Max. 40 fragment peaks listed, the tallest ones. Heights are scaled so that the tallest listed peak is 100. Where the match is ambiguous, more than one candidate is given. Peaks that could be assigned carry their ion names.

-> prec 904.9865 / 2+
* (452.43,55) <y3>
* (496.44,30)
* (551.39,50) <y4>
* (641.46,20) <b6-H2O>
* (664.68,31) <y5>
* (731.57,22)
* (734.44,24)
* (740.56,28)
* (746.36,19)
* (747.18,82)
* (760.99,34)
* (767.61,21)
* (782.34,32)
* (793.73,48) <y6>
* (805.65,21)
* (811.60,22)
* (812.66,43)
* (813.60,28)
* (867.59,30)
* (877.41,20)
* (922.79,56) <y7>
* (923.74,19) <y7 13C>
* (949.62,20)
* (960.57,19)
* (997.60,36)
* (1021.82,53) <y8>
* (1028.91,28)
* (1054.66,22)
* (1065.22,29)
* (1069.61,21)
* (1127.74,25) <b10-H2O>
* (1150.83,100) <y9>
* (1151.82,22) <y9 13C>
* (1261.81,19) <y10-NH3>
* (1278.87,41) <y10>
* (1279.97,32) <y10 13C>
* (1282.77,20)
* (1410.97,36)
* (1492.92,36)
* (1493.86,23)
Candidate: LASQMQEVEEIVWLK(+6.02)
Conf.: very strong, 99%
Other contenders: none
Mods: a heavy SILAC label on K15
Molecular formula: C75[13C]6H131N19O25S
Calculated monoisotopic mass: 1807.9486 Da
Precursor error: +5.5 ppm
Backbone bonds with an ion: 8 of 14
From protein: Ribosome assembly protein SQT1 (SQT1, P35184)
Neutral mass: 1807.958 Da

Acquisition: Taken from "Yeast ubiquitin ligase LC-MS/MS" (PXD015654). This sample is of Saccharomyces cerevisiae origin. The study screens for substrates of the yeast ubiquitin ligase Hrt3 (F-box subunit of the SCF complex) by combining SILAC quantitative proteomics with Hrt3 overexpression and knockout. Light- and heavy-labelled cultures are mixed, and ubiquitin conjugates or total lysates are separated by SDS-PAGE into gel slices for LC-MS/MS. The sample: material: cells; medium: synthetic complete medium (SILAC light/heavy); time: early logarithmic phase. Proteins were cut into peptides with trypsin. Tandem mass spectra were obtained on LTQ Orbitrap Velos by means of CID fragmentation. Fragments were measured at unit resolution, so match them within 0.5 m/z.